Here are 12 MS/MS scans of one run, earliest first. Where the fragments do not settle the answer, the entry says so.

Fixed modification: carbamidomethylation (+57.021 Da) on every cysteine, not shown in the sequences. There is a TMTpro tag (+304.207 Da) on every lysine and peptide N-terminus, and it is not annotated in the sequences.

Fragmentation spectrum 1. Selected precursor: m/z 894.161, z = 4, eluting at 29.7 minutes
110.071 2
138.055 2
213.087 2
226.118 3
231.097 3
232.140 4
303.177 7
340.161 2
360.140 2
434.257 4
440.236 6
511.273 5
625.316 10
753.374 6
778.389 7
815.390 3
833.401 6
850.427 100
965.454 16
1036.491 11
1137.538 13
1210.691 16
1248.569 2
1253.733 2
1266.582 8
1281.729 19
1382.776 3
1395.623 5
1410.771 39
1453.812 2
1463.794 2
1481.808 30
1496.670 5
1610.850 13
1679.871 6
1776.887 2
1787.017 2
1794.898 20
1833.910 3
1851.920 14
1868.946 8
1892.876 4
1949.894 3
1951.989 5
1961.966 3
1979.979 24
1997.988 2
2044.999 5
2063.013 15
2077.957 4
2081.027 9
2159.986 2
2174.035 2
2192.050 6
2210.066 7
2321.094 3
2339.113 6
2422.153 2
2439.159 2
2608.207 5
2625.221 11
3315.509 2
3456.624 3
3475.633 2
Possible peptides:
* ETQDKAEAES(+79.97)DGQTEETADPQNAHAGR (confidence 0.98)
Annotated peaks:
110.071 2 Imm-H
138.055 2 unassigned
213.087 2 int(DP)
226.118 3 int(PQ)
231.097 3 int(TE)
232.140 4 y2
303.177 7 y3
340.161 2 int(PQN)
360.140 2 int(TEE)
434.257 4 b1
440.236 6 y4
511.273 5 y5
625.316 10 y6
753.374 6 y7
778.389 7 b4
815.390 3 unassigned
833.401 6 y8-NH3
850.427 100 y8
965.454 16 y9
1036.491 11 y10
1137.538 13 y11
1210.691 16 b5
1248.569 2 y12-H2O
1253.733 2 a6
1266.582 8 y12
1281.729 19 b6
1382.776 3 a7
1395.623 5 y13
1410.771 39 b7
1453.812 2 a8
1463.794 2 b8-H2O
1481.808 30 b8
1496.670 5 y14
1610.850 13 b9
1679.871 6 b10-H3PO4
1776.887 2 unassigned
1787.017 2 unassigned
1794.898 20 b11-H3PO4
1833.910 3 unassigned
1851.920 14 b12-H3PO4
1868.946 8 unassigned
1892.876 4 b11
1949.894 3 b12
1951.989 5 unassigned
1961.966 3 unassigned
1979.979 24 b13-H3PO4
1997.988 2 unassigned
2044.999 5 unassigned
2063.013 15 unassigned
2077.957 4 b13
2081.027 9 b14-H3PO4
2159.986 2 unassigned
2174.035 2 unassigned
2192.050 6 unassigned
2210.066 7 b15-H3PO4
2321.094 3 unassigned
2339.113 6 b16-H3PO4
2422.153 2 unassigned
2439.159 2 unassigned
2608.207 5 unassigned
2625.221 11 unassigned
3315.509 2 unassigned
3456.624 3 unassigned
3475.633 2 unassigned

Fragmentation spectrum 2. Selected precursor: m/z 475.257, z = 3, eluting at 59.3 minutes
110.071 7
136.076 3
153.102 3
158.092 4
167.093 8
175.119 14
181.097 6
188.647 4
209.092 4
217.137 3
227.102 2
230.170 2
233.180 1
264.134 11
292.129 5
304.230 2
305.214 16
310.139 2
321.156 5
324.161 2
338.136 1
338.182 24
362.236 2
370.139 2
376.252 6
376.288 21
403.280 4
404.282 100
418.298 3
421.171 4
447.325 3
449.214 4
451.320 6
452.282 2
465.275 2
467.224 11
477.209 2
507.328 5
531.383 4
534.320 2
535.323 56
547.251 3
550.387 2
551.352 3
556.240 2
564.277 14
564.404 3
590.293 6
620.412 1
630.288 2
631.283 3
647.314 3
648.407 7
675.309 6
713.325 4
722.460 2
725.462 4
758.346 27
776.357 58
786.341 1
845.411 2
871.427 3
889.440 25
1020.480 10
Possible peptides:
* VMLET(-18.01)PEYR (confidence 0.90)
Annotated peaks:
110.071 7 unassigned
136.076 3 Imm-Y
153.102 3 int(T(-18.01)P-CO)
158.092 4 y1-NH3
167.093 8 unassigned
175.119 14 y1
181.097 6 int(T(-18.01)P)
188.647 4 unassigned
209.092 4 int(PE-H2O)
217.137 3 unassigned
227.102 2 int(PE)
230.170 2 unassigned
233.180 1 unassigned
264.134 11 unassigned
292.129 5 int(ET(-18.01)P-H2O)
304.230 2 unassigned
305.214 16 cleaved tag
310.139 2 int(ET(-18.01)P)
321.156 5 y2-NH3
324.161 2 y5++
338.136 1 unassigned
338.182 24 y2
362.236 2 unassigned
370.139 2 unassigned
376.252 6 unassigned
376.288 21 a1
403.280 4 unassigned
404.282 100 b1
418.298 3 unassigned
421.171 4 unassigned
447.325 3 unassigned
449.214 4 y3-H2O
451.320 6 unassigned
452.282 2 unassigned
465.275 2 unassigned
467.224 11 y3
477.209 2 unassigned
507.328 5 a2
531.383 4 unassigned
534.320 2 unassigned
535.323 56 b2
547.251 3 y4-NH3
550.387 2 unassigned
551.352 3 unassigned
556.240 2 unassigned
564.277 14 y4
564.404 3 unassigned
590.293 6 unassigned
620.412 1 a3
630.288 2 y5-NH3
631.283 3 unassigned
647.314 3 y5
648.407 7 b3
675.309 6 unassigned
713.325 4 unassigned
722.460 2 unassigned
725.462 4 unassigned
758.346 27 y6-H2O
776.357 58 y6
786.341 1 unassigned
845.411 2 unassigned
871.427 3 y7-H2O
889.440 25 y7
1020.480 10 y8

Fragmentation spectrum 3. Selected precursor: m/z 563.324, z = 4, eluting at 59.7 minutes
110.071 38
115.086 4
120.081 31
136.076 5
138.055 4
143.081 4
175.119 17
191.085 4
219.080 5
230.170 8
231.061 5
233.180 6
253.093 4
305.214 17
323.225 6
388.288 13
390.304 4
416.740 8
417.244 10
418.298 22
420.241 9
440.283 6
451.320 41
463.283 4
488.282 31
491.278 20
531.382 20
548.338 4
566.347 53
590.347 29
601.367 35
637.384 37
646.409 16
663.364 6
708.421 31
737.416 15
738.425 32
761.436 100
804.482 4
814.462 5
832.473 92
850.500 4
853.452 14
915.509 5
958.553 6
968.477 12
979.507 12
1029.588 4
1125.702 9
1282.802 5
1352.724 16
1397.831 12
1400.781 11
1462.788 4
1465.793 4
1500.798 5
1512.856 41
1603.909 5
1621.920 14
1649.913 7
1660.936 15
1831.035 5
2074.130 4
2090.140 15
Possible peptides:
* DAVFLKDN(+0.98)HLAIER (confidence 0.99)
Annotated peaks:
110.071 38 Imm-H
115.086 4 unassigned
120.081 31 Imm-F
136.076 5 unassigned
138.055 4 unassigned
143.081 4 unassigned
175.119 17 y1
191.085 4 unassigned
219.080 5 unassigned
230.170 8 unassigned
231.061 5 int(DN(+0.98))
233.180 6 unassigned
253.093 4 int(N(+0.98)H)
305.214 17 cleaved tag
323.225 6 unassigned
388.288 13 unassigned
390.304 4 unassigned
416.740 8 unassigned
417.244 10 y3
418.298 22 unassigned
420.241 9 b1
440.283 6 unassigned
451.320 41 unassigned
463.283 4 a2
488.282 31 y4
491.278 20 b2
531.382 20 unassigned
548.338 4 int(KD)
566.347 53 unassigned
590.347 29 b3
601.367 35 y5
637.384 37 unassigned
646.409 16 unassigned
663.364 6 int(KDN(+0.98))
708.421 31 unassigned
737.416 15 b4
738.425 32 y6
761.436 100 unassigned
804.482 4 unassigned
814.462 5 unassigned
832.473 92 unassigned
850.500 4 b5
853.452 14 y7
915.509 5 unassigned
958.553 6 unassigned
968.477 12 y8
979.507 12 unassigned
1029.588 4 b13-H2O++
1125.702 9 unassigned
1282.802 5 b6
1352.724 16 unassigned
1397.831 12 b7
1400.781 11 y9
1462.788 4 unassigned
1465.793 4 unassigned
1500.798 5 unassigned
1512.856 41 b8
1603.909 5 unassigned
1621.920 14 a9
1649.913 7 b9
1660.936 15 y11
1831.035 5 y13
2074.130 4 unassigned
2090.140 15 unassigned

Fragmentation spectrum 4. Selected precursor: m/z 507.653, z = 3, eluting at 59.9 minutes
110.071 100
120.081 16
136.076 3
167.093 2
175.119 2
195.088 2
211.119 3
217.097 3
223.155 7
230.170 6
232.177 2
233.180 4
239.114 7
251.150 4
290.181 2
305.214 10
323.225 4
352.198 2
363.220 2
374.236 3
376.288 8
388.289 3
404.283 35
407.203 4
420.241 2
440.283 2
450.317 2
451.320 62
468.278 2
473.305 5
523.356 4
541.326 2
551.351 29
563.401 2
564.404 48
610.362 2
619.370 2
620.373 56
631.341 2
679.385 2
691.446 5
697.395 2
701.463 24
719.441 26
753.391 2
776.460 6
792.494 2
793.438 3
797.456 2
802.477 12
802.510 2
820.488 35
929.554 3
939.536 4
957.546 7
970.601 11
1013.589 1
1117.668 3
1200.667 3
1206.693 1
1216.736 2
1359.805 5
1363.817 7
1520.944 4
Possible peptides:
* VFS(-18.01)VTHIK (confidence 0.90)
Annotated peaks:
110.071 100 Imm-H
120.081 16 Imm-F
136.076 3 unassigned
167.093 2 unassigned
175.119 2 unassigned
195.088 2 unassigned
211.119 3 int(TH-CO)
217.097 3 int(FS(-18.01))
223.155 7 int(HI-CO)
230.170 6 unassigned
232.177 2 unassigned
233.180 4 unassigned
239.114 7 int(TH)
251.150 4 int(HI)
290.181 2 unassigned
305.214 10 cleaved tag
323.225 4 unassigned
352.198 2 int(THI)
363.220 2 unassigned
374.236 3 unassigned
376.288 8 a1
388.289 3 unassigned
404.283 35 b1
407.203 4 int(S(-18.01)VTH)
420.241 2 unassigned
440.283 2 unassigned
450.317 2 unassigned
451.320 62 y1
468.278 2 unassigned
473.305 5 unassigned
523.356 4 a2
541.326 2 unassigned
551.351 29 b2
563.401 2 unassigned
564.404 48 y2
610.362 2 unassigned
619.370 2 unassigned
620.373 56 b3
631.341 2 unassigned
679.385 2 unassigned
691.446 5 a4
697.395 2 unassigned
701.463 24 y3
719.441 26 b4
753.391 2 unassigned
776.460 6 unassigned
792.494 2 a5
793.438 3 unassigned
797.456 2 unassigned
802.477 12 b5-H2O
802.510 2 y4
820.488 35 b5
929.554 3 a6
939.536 4 b6-H2O
957.546 7 b6
970.601 11 y6
1013.589 1 unassigned
1117.668 3 y7
1200.667 3 unassigned
1206.693 1 unassigned
1216.736 2 unassigned
1359.805 5 unassigned
1363.817 7 unassigned
1520.944 4 precursor

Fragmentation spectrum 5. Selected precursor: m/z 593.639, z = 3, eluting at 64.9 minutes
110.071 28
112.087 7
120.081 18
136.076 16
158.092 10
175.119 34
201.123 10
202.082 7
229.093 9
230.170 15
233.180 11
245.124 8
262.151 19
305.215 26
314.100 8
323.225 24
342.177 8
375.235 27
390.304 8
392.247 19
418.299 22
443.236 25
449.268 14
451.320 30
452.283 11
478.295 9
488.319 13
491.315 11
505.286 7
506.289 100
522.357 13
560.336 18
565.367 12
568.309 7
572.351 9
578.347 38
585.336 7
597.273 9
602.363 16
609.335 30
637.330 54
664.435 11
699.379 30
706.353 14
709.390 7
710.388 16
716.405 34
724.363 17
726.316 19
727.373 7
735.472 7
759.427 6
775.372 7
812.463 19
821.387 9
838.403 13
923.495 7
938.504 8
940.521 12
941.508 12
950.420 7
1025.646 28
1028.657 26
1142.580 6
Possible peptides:
* SGGMSNELN(-17.03)NIISR (confidence 0.30)
* SGGMSNELNN(-17.03)IISR (confidence 0.25)
The doubt is over which residue is modified.
Annotated peaks under the best match:
110.071 28 unassigned
112.087 7 Imm-R-NH3
120.081 18 unassigned
136.076 16 unassigned
158.092 10 y1-NH3
175.119 34 y1
201.123 10 int(IS)
202.082 7 int(SN)
229.093 9 unassigned
230.170 15 unassigned
233.180 11 unassigned
245.124 8 y2-NH3
262.151 19 y2
305.215 26 cleaved tag
314.100 8 unassigned
323.225 24 unassigned
342.177 8 unassigned
375.235 27 y3
390.304 8 unassigned
392.247 19 b1
418.299 22 unassigned
443.236 25 unassigned
449.268 14 b2
451.320 30 unassigned
452.283 11 unassigned
478.295 9 a3
488.319 13 y4
491.315 11 unassigned
505.286 7 unassigned
506.289 100 b3
522.357 13 unassigned
560.336 18 unassigned
565.367 12 unassigned
568.309 7 unassigned
572.351 9 unassigned
578.347 38 unassigned
585.336 7 y5-NH3
597.273 9 unassigned
602.363 16 y5
609.335 30 a4
637.330 54 b4
664.435 11 unassigned
699.379 30 y6
706.353 14 b5-H2O
709.390 7 unassigned
710.388 16 unassigned
716.405 34 unassigned
724.363 17 b5
726.316 19 unassigned
727.373 7 unassigned
735.472 7 unassigned
759.427 6 unassigned
775.372 7 unassigned
812.463 19 y7
821.387 9 unassigned
838.403 13 b6
923.495 7 y8-H2O
938.504 8 unassigned
940.521 12 unassigned
941.508 12 y8
950.420 7 b7-NH3
1025.646 28 unassigned
1028.657 26 unassigned
1142.580 6 y10

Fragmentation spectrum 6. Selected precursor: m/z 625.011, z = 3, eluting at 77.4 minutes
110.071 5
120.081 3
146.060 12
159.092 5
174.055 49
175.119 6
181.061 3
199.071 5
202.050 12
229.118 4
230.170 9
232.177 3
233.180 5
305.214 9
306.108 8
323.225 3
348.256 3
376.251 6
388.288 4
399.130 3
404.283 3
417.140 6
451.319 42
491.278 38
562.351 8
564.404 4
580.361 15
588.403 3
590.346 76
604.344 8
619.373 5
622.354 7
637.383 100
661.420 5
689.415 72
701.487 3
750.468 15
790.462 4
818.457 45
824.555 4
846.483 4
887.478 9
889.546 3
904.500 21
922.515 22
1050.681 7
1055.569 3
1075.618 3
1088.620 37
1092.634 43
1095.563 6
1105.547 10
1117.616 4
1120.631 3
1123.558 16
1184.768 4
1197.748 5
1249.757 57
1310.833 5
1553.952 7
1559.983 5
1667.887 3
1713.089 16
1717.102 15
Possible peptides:
* ADVVESW(+31.99)IGEK (confidence 0.90)
Annotated peaks:
110.071 5 unassigned
120.081 3 unassigned
146.060 12 unassigned
159.092 5 Imm-W
174.055 49 unassigned
175.119 6 unassigned
181.061 3 unassigned
199.071 5 unassigned
202.050 12 unassigned
229.118 4 int(VE)
230.170 9 unassigned
232.177 3 unassigned
233.180 5 unassigned
305.214 9 cleaved tag
306.108 8 int(SW(+31.99))
323.225 3 unassigned
348.256 3 a1
376.251 6 b1
388.288 4 unassigned
399.130 3 unassigned
404.283 3 unassigned
417.140 6 unassigned
451.319 42 y1
491.278 38 b2
562.351 8 a3
564.404 4 unassigned
580.361 15 y2
588.403 3 unassigned
590.346 76 b3
604.344 8 unassigned
619.373 5 y3-H2O
622.354 7 unassigned
637.383 100 y3
661.420 5 a4
689.415 72 b4
701.487 3 unassigned
750.468 15 y4
790.462 4 a5
818.457 45 b5
824.555 4 unassigned
846.483 4 unassigned
887.478 9 b6-H2O
889.546 3 unassigned
904.500 21 unassigned
922.515 22 unassigned
1050.681 7 unassigned
1055.569 3 y6
1075.618 3 unassigned
1088.620 37 unassigned
1092.634 43 unassigned
1095.563 6 a7
1105.547 10 b7-H2O
1117.616 4 unassigned
1120.631 3 unassigned
1123.558 16 b7
1184.768 4 unassigned
1197.748 5 unassigned
1249.757 57 unassigned
1310.833 5 unassigned
1553.952 7 unassigned
1559.983 5 unassigned
1667.887 3 unassigned
1713.089 16 unassigned
1717.102 15 unassigned

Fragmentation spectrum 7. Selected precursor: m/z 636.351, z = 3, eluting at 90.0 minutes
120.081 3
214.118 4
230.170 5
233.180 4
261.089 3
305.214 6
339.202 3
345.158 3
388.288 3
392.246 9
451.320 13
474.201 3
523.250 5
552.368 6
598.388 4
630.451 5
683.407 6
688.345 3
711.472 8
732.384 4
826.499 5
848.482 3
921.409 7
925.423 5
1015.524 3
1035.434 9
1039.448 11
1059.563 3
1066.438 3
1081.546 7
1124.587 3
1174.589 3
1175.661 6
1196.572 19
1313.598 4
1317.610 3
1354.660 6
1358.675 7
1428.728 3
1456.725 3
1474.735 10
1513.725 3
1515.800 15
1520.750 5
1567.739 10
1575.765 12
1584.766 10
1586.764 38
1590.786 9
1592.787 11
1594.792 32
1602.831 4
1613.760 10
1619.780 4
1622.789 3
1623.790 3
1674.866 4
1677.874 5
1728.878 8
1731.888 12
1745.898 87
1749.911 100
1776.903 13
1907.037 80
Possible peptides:
* SPNELVDDLFK and a sodium ion in place of a proton (+21.982 Da), position not fixed by the fragments (confidence 0.40)
Annotated peaks:
120.081 3 Imm-F
214.118 4 unassigned
230.170 5 unassigned
233.180 4 unassigned
261.089 3 unassigned
305.214 6 cleaved tag
339.202 3 unassigned
345.158 3 unassigned
388.288 3 unassigned
392.246 9 b1
451.320 13 y1
474.201 3 unassigned
523.250 5 unassigned
552.368 6 unassigned
598.388 4 y2
630.451 5 unassigned
683.407 6 unassigned
688.345 3 unassigned
711.472 8 y3
732.384 4 b4
826.499 5 y4
848.482 3 unassigned
921.409 7 unassigned
925.423 5 unassigned
1015.524 3 unassigned
1035.434 9 unassigned
1039.448 11 unassigned
1059.563 3 unassigned
1066.438 3 unassigned
1081.546 7 b7
1124.587 3 unassigned
1174.589 3 unassigned
1175.661 6 y7
1196.572 19 b8
1313.598 4 unassigned
1317.610 3 unassigned
1354.660 6 unassigned
1358.675 7 unassigned
1428.728 3 a10
1456.725 3 b10
1474.735 10 unassigned
1513.725 3 unassigned
1515.800 15 y10
1520.750 5 unassigned
1567.739 10 unassigned
1575.765 12 unassigned
1584.766 10 unassigned
1586.764 38 unassigned
1590.786 9 unassigned
1592.787 11 unassigned
1594.792 32 unassigned
1602.831 4 unassigned
1613.760 10 unassigned
1619.780 4 unassigned
1622.789 3 unassigned
1623.790 3 unassigned
1674.866 4 unassigned
1677.874 5 unassigned
1728.878 8 unassigned
1731.888 12 unassigned
1745.898 87 unassigned
1749.911 100 unassigned
1776.903 13 unassigned
1907.037 80 precursor

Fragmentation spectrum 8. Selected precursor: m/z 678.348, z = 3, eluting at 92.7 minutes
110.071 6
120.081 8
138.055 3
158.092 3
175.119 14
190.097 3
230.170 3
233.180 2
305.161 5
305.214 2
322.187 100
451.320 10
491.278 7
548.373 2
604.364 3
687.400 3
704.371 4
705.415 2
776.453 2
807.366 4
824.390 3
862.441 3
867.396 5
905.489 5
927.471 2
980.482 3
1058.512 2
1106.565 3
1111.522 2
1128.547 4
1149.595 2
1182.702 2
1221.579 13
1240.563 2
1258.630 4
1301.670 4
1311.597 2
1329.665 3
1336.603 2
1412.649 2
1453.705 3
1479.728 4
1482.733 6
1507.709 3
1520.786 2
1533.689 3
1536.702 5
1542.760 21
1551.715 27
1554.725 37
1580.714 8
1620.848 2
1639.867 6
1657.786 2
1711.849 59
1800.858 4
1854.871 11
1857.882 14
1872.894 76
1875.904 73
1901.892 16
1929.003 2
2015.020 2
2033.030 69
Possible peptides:
* ADLTAEMISAPLGDFR + a sodium ion in place of a proton (+21.982 Da) (site open) (confidence 0.90)
Annotated peaks:
110.071 6 unassigned
120.081 8 Imm-F
138.055 3 unassigned
158.092 3 y1-NH3
175.119 14 y1
190.097 3 unassigned
230.170 3 unassigned
233.180 2 unassigned
305.161 5 y2-NH3
305.214 2 cleaved tag
322.187 100 y2
451.320 10 unassigned
491.278 7 b2
548.373 2 unassigned
604.364 3 b3
687.400 3 b4-H2O
704.371 4 y6
705.415 2 b4
776.453 2 b5
807.366 4 unassigned
824.390 3 unassigned
862.441 3 y8
867.396 5 unassigned
905.489 5 unassigned
927.471 2 b6
980.482 3 unassigned
1058.512 2 b7
1106.565 3 y10
1111.522 2 unassigned
1128.547 4 unassigned
1149.595 2 unassigned
1182.702 2 unassigned
1221.579 13 unassigned
1240.563 2 y11-NH3
1258.630 4 b9
1301.670 4 a10
1311.597 2 y12-NH3
1329.665 3 b10
1336.603 2 unassigned
1412.649 2 y13-NH3
1453.705 3 unassigned
1479.728 4 unassigned
1482.733 6 unassigned
1507.709 3 unassigned
1520.786 2 unassigned
1533.689 3 unassigned
1536.702 5 unassigned
1542.760 21 y14
1551.715 27 unassigned
1554.725 37 unassigned
1580.714 8 unassigned
1620.848 2 unassigned
1639.867 6 unassigned
1657.786 2 y15
1711.849 59 b14
1800.858 4 unassigned
1854.871 11 unassigned
1857.882 14 unassigned
1872.894 76 unassigned
1875.904 73 unassigned
1901.892 16 unassigned
1929.003 2 unassigned
2015.020 2 unassigned
2033.030 69 precursor

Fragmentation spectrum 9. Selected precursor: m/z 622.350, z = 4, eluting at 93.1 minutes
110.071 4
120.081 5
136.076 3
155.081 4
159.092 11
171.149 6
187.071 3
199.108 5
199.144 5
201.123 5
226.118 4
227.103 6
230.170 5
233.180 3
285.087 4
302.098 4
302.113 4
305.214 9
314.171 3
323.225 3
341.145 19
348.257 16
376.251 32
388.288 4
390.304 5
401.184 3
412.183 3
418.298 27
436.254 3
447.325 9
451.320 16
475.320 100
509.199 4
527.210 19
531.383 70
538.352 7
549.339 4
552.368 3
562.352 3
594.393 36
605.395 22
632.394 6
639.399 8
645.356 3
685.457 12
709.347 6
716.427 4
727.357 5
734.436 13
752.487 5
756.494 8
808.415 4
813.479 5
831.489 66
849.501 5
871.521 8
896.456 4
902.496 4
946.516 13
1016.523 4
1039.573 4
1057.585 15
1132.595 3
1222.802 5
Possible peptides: unidentified

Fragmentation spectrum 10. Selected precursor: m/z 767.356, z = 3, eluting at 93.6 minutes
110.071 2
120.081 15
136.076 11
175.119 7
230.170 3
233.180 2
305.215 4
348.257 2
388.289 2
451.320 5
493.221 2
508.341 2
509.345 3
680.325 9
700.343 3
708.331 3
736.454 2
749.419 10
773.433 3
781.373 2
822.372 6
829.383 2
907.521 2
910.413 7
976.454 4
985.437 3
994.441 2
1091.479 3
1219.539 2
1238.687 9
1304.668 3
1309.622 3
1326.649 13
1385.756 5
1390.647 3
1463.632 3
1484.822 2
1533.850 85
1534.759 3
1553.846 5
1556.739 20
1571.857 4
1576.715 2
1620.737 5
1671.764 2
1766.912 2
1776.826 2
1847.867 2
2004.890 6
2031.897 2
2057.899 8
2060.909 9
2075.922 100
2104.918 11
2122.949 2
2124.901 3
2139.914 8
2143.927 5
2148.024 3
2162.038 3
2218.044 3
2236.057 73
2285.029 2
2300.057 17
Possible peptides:
* MEDTEPFSAELLSAM(+15.99)MR plus a sodium ion in place of a proton (+21.982 Da), site not determined (confidence 0.20)
* MEDTEPFSAELLSAMM(+15.99)R, carrying a sodium ion in place of a proton (+21.982 Da) at an undetermined site (confidence 0.15)
The doubt is over which residue is modified.
Annotated peaks under the best match:
110.071 2 unassigned
120.081 15 Imm-F
136.076 11 unassigned
175.119 7 y1
230.170 3 unassigned
233.180 2 unassigned
305.215 4 cleaved tag
348.257 2 unassigned
388.289 2 unassigned
451.320 5 unassigned
493.221 2 unassigned
508.341 2 unassigned
509.345 3 unassigned
680.325 9 b3
700.343 3 unassigned
708.331 3 unassigned
736.454 2 unassigned
749.419 10 unassigned
773.433 3 y7-CH4SO
781.373 2 b4
822.372 6 unassigned
829.383 2 unassigned
907.521 2 unassigned
910.413 7 b5
976.454 4 unassigned
985.437 3 unassigned
994.441 2 unassigned
1091.479 3 unassigned
1219.539 2 unassigned
1238.687 9 unassigned
1304.668 3 unassigned
1309.622 3 unassigned
1326.649 13 y12-CH4SO
1385.756 5 unassigned
1390.647 3 y12
1463.632 3 b10
1484.822 2 unassigned
1533.850 85 unassigned
1534.759 3 unassigned
1553.846 5 unassigned
1556.739 20 y14-CH4SO
1571.857 4 unassigned
1576.715 2 b11
1620.737 5 y14
1671.764 2 y15-CH4SO
1766.912 2 unassigned
1776.826 2 b13
1847.867 2 b14
2004.890 6 unassigned
2031.897 2 unassigned
2057.899 8 unassigned
2060.909 9 unassigned
2075.922 100 unassigned
2104.918 11 unassigned
2122.949 2 unassigned
2124.901 3 unassigned
2139.914 8 unassigned
2143.927 5 unassigned
2148.024 3 unassigned
2162.038 3 unassigned
2218.044 3 unassigned
2236.057 73 unassigned
2285.029 2 unassigned
2300.057 17 precursor

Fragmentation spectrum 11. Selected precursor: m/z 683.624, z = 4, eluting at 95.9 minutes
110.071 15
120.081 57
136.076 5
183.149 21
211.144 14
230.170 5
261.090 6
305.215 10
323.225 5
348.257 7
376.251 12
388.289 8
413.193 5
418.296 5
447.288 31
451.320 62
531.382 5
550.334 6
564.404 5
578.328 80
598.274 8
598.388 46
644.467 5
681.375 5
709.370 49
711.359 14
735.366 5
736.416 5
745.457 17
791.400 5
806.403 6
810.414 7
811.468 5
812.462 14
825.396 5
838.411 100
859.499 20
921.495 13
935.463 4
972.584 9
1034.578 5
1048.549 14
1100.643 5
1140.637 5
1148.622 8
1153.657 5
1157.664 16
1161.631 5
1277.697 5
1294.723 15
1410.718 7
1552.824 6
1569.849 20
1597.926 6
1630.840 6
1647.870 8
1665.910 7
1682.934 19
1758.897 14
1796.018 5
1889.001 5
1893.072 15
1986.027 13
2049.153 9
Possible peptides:
* AAMMEPLIGFAHGQINFFK with an M+1 precursor (confidence 0.99)
Annotated peaks:
110.071 15 Imm-H
120.081 57 Imm-F
136.076 5 unassigned
183.149 21 int(PL-CO)
211.144 14 int(PL)
230.170 5 unassigned
261.090 6 int(ME)
305.215 10 cleaved tag
323.225 5 unassigned
348.257 7 a1
376.251 12 b1
388.289 8 unassigned
413.193 5 int(GFAH)
418.296 5 unassigned
447.288 31 b2
451.320 62 y1
531.382 5 unassigned
550.334 6 a3
564.404 5 unassigned
578.328 80 b3
598.274 8 unassigned
598.388 46 y2
644.467 5 unassigned
681.375 5 a4
709.370 49 b4
711.359 14 unassigned
735.366 5 unassigned
736.416 5 unassigned
745.457 17 y3
791.400 5 unassigned
806.403 6 unassigned
810.414 7 a5
811.468 5 unassigned
812.462 14 unassigned
825.396 5 unassigned
838.411 100 b5
859.499 20 y4
921.495 13 unassigned
935.463 4 b6
972.584 9 y5
1034.578 5 unassigned
1048.549 14 b7
1100.643 5 y6
1140.637 5 y7-NH3
1148.622 8 unassigned
1153.657 5 unassigned
1157.664 16 y7
1161.631 5 b8
1277.697 5 y8-NH3
1294.723 15 y8
1410.718 7 unassigned
1552.824 6 y11-NH3
1569.849 20 y11
1597.926 6 unassigned
1630.840 6 b13
1647.870 8 unassigned
1665.910 7 y12-NH3
1682.934 19 y12
1758.897 14 b14
1796.018 5 y13
1889.001 5 unassigned
1893.072 15 y14
1986.027 13 b16
2049.153 9 unassigned

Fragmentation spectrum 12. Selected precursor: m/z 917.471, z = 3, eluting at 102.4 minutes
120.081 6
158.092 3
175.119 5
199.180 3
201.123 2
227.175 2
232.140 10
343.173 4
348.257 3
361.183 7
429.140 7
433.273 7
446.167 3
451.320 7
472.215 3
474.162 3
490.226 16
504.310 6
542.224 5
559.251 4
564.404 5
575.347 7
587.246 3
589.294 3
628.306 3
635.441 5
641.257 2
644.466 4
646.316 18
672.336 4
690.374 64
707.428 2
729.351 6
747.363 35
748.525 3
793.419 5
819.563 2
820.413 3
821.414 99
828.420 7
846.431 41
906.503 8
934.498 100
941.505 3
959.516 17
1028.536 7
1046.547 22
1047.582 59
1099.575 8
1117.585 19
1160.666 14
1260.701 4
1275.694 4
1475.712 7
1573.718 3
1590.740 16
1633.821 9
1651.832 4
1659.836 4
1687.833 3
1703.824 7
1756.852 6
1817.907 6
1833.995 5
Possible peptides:
* QAADMILLDD(-18.01)NFASIVTGVEEGR (confidence 0.85)
Annotated peaks:
120.081 6 Imm-F
158.092 3 y1-NH3
175.119 5 y1
199.180 3 int(IL-CO)
201.123 2 int(SI)
227.175 2 int(IL)
232.140 10 y2
343.173 4 y3-H2O
348.257 3 unassigned
361.183 7 y3
429.140 7 unassigned
433.273 7 b1
446.167 3 unassigned
451.320 7 unassigned
472.215 3 y4-H2O
474.162 3 int(DD(-18.01)NF)
490.226 16 y4
504.310 6 b2
542.224 5 unassigned
559.251 4 unassigned
564.404 5 unassigned
575.347 7 b3
587.246 3 unassigned
589.294 3 y5
628.306 3 y6-H2O
635.441 5 unassigned
641.257 2 unassigned
644.466 4 unassigned
646.316 18 y6
672.336 4 unassigned
690.374 64 b4
707.428 2 unassigned
729.351 6 y7-H2O
747.363 35 y7
748.525 3 unassigned
793.419 5 a5
819.563 2 unassigned
820.413 3 unassigned
821.414 99 b5
828.420 7 y8-H2O
846.431 41 y8
906.503 8 a6
934.498 100 b6
941.505 3 y9-H2O
959.516 17 y9
1028.536 7 y10-H2O
1046.547 22 y10
1047.582 59 b7
1099.575 8 y11-H2O
1117.585 19 y11
1160.666 14 b8
1260.701 4 unassigned
1275.694 4 b9
1475.712 7 y14
1573.718 3 y15-NH3
1590.740 16 y15
1633.821 9 b12
1651.832 4 unassigned
1659.836 4 unassigned
1687.833 3 b13-NH3
1703.824 7 y16
1756.852 6 unassigned
1817.907 6 unassigned
1833.995 5 unassigned

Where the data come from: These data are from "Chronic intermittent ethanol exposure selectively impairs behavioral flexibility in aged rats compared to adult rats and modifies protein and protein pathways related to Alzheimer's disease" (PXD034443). The biological material was derived from Rattus norvegicus. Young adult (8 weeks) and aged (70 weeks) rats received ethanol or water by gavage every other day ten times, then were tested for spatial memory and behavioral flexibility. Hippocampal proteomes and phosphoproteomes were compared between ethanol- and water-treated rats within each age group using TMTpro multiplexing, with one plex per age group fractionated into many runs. Sample details: material: hippocampus; time: aged (70 weeks old at start); tmt mix: ethanol gavage and water gavage rats; fraction: 24. Cleavage enzyme: trypsin. Recorded on Q Exactive HF.